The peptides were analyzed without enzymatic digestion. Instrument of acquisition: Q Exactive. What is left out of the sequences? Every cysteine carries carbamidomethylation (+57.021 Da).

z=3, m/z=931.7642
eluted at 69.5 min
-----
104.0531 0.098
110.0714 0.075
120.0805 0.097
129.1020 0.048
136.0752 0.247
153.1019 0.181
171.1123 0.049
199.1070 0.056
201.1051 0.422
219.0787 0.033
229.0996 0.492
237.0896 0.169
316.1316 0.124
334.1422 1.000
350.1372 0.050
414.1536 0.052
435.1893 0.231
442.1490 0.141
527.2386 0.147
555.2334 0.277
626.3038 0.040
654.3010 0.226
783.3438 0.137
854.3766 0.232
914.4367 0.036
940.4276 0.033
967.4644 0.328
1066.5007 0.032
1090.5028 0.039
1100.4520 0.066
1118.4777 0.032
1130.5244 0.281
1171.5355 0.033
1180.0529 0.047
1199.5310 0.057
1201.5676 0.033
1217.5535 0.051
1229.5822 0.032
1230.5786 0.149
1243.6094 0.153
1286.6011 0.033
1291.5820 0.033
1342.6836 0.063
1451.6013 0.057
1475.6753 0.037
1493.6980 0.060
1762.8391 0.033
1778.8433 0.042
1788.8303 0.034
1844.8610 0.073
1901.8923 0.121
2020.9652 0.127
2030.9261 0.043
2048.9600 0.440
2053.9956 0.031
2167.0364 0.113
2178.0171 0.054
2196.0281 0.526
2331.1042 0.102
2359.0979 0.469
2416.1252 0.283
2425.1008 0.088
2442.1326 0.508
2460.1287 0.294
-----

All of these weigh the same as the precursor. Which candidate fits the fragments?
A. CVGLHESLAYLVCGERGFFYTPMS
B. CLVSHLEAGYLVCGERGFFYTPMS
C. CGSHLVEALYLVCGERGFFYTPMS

(C)

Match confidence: 99%
Peak annotations:
104.0531 → M immonium
110.0714 → H immonium
120.0805 → F immonium
136.0752 → Y immonium
171.1123 → TP-CO internal
199.1070 → TP internal
201.1051 → PM-CO internal
219.0787 → y2-H2O+
229.0996 → PM internal
237.0896 → y2+
316.1316 → y3-H2O+
334.1422 → y3+
414.1536 → a4+
435.1893 → y4+
442.1490 → b4+
527.2386 → a5+
555.2334 → b5+
626.3038 → a6+
654.3010 → b6+
783.3438 → b7+
854.3766 → b8+
967.4644 → b9+
1130.5244 → b10+
1171.5355 → b20-NH3++
1180.0529 → b20++
1230.5786 → b21++
1243.6094 → b11+
1291.5820 → y11+
1342.6836 → b12+
1451.6013 → y12+
1844.8610 → b16+
1901.8923 → b17+
2020.9652 → a18+
2048.9600 → b18+
2178.0171 → b19-H2O+
2196.0281 → b19+
2331.1042 → a20+
2359.0979 → b20+
2442.1326 → b21-H2O+
2460.1287 → b21+